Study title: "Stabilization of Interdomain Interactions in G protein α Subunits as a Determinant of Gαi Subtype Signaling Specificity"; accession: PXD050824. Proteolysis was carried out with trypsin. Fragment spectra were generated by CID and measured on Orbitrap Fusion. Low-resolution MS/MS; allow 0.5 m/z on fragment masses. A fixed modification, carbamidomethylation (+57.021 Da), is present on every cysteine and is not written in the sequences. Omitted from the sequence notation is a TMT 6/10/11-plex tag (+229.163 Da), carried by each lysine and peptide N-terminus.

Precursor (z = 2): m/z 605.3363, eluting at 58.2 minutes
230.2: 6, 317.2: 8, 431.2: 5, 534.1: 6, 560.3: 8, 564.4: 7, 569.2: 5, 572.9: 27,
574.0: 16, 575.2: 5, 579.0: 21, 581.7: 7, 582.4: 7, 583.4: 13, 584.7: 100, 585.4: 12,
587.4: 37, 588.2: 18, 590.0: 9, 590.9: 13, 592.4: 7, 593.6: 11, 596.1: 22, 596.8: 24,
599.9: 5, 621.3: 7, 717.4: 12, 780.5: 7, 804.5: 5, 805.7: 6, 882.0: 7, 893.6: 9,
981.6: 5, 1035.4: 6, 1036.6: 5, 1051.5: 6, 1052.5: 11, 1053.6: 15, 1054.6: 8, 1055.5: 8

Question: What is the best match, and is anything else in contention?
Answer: SISTVSSGSR
Confidence: 0.99

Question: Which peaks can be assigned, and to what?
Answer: 717.4: b5, 893.6: y9, 317.2: b1, 592.4: y6, 780.5: y8, 1035.4: b9, 804.5: b6

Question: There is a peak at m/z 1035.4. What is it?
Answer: The ion b9 gives the peak at m/z 1035.4; it corresponds to the first 9 residues (SISTVSSGS), charge 1+.

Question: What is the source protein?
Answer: Protein sprouty homolog 2 (SPRY2, O43597), residues 110 to 119.

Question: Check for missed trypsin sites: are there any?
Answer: No site was missed.

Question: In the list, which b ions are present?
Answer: b1, b5, b6 and b9.